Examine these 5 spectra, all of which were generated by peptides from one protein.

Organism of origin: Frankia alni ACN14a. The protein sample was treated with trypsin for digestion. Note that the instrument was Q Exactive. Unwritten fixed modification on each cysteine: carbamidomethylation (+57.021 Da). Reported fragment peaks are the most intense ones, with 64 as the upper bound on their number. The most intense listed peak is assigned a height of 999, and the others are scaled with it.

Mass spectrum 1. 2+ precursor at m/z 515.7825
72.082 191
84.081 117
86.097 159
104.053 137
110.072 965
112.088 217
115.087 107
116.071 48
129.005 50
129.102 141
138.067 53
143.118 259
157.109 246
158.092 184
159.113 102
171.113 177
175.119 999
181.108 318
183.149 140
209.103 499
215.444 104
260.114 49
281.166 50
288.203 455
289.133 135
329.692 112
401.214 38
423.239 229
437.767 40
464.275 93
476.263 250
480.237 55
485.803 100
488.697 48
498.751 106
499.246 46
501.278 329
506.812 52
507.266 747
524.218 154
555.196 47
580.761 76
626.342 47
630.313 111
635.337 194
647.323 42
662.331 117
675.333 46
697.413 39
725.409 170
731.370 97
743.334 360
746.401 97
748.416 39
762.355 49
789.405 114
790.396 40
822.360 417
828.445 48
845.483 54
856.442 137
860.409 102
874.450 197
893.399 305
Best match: RQVGGAGVMR (firm)
Peak labels:
175.119 → y1
647.323 → y7
746.401 → y8
874.450 → y9
626.342 → b7
725.409 → b8
856.442 → b9
157.109 → y1-H2O
158.092 → y1-NH3
289.133 → y2-NH3
630.313 → y7-NH3
423.239 → b4-H2O
697.413 → a8
507.266 → parent-NH3 2+
72.082 → imm. V
104.053 → imm. M
112.088 → imm. R-NH3
Likely also present: HACADMAVR, charge 2, m/z 515.73; its peaks: b2 209.103, y4 476.263, b5 555.196, y6 662.331, y7 822.360, y8 893.399

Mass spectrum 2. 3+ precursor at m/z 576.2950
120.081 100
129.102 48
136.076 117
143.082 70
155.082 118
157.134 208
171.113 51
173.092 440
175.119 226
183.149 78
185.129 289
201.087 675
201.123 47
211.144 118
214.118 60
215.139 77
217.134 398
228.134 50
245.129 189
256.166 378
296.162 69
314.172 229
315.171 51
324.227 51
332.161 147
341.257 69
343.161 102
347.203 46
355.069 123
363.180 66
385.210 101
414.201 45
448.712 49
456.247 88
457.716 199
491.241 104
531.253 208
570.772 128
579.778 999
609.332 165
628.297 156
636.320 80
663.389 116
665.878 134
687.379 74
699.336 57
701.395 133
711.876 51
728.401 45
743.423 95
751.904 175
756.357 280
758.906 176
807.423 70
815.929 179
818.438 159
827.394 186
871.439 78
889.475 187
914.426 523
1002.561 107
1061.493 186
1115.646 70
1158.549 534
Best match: AEIAAIPFSAGAHQGMR (firm)
Peak labels:
175.119 → y1
363.180 → y3
491.241 → y4
628.297 → y5
699.336 → y6
756.357 → y7
827.394 → y8
414.201 → y8 2+
914.426 → y9
457.716 → y9 2+
1061.493 → y10
531.253 → y10 2+
1158.549 → y11
579.778 → y11 2+
636.320 → y12 2+
201.087 → b2
314.172 → b3
385.210 → b4
456.247 → b5
448.712 → y9-H2O 2+
570.772 → y11-H2O 2+
296.162 → b3-H2O
173.092 → a2
143.082 → int(AA)
157.134 → int(IA-CO)
183.149 → int(IP-CO)
185.129 → int(IA)
211.144 → int(IP)
217.134 → int(PF-CO)
245.129 → int(PF)
256.166 → int(IAA)
332.161 → int(PFS)
120.081 → imm. F

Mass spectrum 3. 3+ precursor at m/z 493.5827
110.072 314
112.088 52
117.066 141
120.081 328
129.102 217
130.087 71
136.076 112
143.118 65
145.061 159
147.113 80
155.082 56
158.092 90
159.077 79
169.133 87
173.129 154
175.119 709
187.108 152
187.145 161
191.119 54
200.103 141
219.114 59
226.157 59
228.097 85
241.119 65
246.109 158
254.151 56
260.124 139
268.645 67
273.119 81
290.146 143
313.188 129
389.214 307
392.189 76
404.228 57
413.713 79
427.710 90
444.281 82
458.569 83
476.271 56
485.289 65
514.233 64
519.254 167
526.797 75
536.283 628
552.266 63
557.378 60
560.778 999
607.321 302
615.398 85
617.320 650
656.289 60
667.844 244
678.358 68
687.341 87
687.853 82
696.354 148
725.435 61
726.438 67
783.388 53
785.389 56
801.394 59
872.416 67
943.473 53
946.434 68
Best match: SGTIGRDNAAFVDR (firm)
Peak labels:
175.119 → y1
290.146 → y2
389.214 → y3
536.283 → y4
268.645 → y4 2+
607.321 → y5
678.358 → y6
560.778 → y10 2+
617.320 → y11 2+
667.844 → y12 2+
696.354 → y13 2+
145.061 → b2
246.109 → b3
687.341 → b7
872.416 → b9
158.092 → y1-NH3
273.119 → y2-NH3
519.254 → y4-NH3
552.266 → y10-NH3 2+
228.097 → b3-H2O
392.189 → b8-H2O 2+
427.710 → b9-H2O 2+
117.066 → a2
159.077 → int(GT)
191.119 → int(AF-CO)
219.114 → int(AF)
112.088 → imm. R-NH3
120.081 → imm. F

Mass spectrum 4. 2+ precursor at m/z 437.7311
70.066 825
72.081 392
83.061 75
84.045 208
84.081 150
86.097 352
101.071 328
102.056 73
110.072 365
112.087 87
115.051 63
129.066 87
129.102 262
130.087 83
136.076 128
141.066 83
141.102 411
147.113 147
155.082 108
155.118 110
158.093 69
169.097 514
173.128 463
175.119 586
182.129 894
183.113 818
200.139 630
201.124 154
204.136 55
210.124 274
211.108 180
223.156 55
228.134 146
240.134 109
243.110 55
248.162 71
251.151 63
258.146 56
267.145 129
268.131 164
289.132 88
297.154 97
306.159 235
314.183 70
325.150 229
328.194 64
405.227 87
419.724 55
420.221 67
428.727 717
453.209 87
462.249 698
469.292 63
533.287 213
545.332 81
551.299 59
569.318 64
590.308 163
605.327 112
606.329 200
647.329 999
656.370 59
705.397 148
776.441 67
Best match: QVGGAGVMR (firm)
Peak labels:
175.119 → y1
306.159 → y2
405.227 → y3
462.249 → y4
533.287 → y5
267.145 → y5 2+
590.308 → y6
647.329 → y7
228.134 → b2
158.093 → y1-NH3
289.132 → y2-NH3
210.124 → b2-H2O
211.108 → b2-NH3
268.131 → b3-NH3
325.150 → b4-NH3
453.209 → b6-NH3
101.071 → a1
200.139 → a2
428.727 → parent-H2O 2+
115.051 → int(GG)
129.066 → int(GA)
243.110 → int(GGAG)
72.081 → imm. V
84.045 → imm. Q-NH3
112.087 → imm. R-NH3

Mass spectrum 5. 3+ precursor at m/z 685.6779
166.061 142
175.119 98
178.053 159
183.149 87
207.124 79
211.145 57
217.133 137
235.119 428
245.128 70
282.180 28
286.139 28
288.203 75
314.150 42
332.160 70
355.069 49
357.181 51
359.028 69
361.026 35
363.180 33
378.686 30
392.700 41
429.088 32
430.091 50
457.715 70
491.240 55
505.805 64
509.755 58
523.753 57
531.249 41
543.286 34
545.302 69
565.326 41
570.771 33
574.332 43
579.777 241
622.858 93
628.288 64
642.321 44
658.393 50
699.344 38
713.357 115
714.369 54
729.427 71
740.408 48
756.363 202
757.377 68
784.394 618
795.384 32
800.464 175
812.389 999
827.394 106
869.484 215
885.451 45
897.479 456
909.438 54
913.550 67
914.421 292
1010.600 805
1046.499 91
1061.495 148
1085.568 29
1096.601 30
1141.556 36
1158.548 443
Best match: DGRAEIAAIPFSAGAHQGMR (firm)
Peak labels:
175.119 → y1
363.180 → y3
491.240 → y4
756.363 → y7
378.686 → y7 2+
827.394 → y8
914.421 → y9
457.715 → y9 2+
1061.495 → y10
531.249 → y10 2+
1158.548 → y11
579.777 → y11 2+
642.321 → b6
713.357 → b7
357.181 → b7 2+
784.394 → b8
392.700 → b8 2+
897.479 → b9
714.369 → b15 2+
570.771 → y11-H2O 2+
869.484 → a9
282.180 → int(AIP)
314.150 → int(PFS-H2O)
332.160 → int(PFS)

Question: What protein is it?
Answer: DNA-binding protein (FRAAL5502, Q0REH5).

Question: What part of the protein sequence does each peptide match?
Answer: SGTIGRDNAAFVDR (110-123), RQVGGAGVMR (154-163), QVGGAGVMR (155-163), DGRAEIAAIPFSAGAHQGMR (175-194), AEIAAIPFSAGAHQGMR (178-194).

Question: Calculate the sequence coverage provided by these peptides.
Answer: Covered: 44 of 276 residues = 16%.